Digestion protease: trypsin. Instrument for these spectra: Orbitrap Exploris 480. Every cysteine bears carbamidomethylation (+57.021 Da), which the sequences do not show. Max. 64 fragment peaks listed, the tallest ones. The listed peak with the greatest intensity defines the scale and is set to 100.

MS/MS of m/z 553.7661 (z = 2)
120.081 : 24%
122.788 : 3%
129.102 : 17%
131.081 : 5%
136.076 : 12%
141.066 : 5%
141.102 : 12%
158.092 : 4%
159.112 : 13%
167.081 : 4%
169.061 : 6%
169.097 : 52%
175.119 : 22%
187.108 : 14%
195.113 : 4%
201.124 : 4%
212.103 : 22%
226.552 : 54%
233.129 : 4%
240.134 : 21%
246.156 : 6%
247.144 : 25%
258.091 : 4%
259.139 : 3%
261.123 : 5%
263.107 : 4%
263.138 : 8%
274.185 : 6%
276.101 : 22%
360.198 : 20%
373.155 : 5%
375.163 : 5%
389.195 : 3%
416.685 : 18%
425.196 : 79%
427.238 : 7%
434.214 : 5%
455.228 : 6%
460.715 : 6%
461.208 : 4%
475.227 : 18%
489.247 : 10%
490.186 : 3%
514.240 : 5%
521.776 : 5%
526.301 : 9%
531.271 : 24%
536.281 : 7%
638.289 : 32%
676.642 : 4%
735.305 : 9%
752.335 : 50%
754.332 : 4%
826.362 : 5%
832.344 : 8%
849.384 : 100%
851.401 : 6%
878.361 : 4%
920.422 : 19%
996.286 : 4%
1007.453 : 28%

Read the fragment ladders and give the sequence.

The precursor ion at m/z 553.7661 carries charge 2+, so its neutral mass is 1105.518 Da.

y ladder, starting at 19.018 for water plus a proton, read from the C-terminus:
y1 175.119: +156.101 = R
y2 246.156: +71.037 = A
y3 360.198: +114.042 = N
y4 475.227: +115.029 = D
y5 638.289: +163.062 = Y
y6 752.335: +114.046 = N
y7 849.384: +97.049 = P
y8 920.422: +71.038 = A
y9 1007.453: +87.031 = S
From the end of the y ladder to the whole peptide (MH+): 99.07 = V

Peptide match VSAPNYDNAR; calc. mass 1105.515 Da.

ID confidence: 0.99
Explained peaks:
849.384 → y7+
425.196 → y7++
169.097 → b2-H2O+
752.335 → y6+
638.289 → y5+
1007.453 → y9+
212.103 → internal PN
175.119 → y1+
240.134 → b3-H2O+
360.198 → y3+
920.422 → y8+
416.685 → y7-NH3++
475.227 → y4+
187.108 → b2+
159.112 → a2+
136.076 → imm Y
735.305 → y6-NH3+
460.715 → y8++
246.156 → y2+
158.092 → y1-NH3+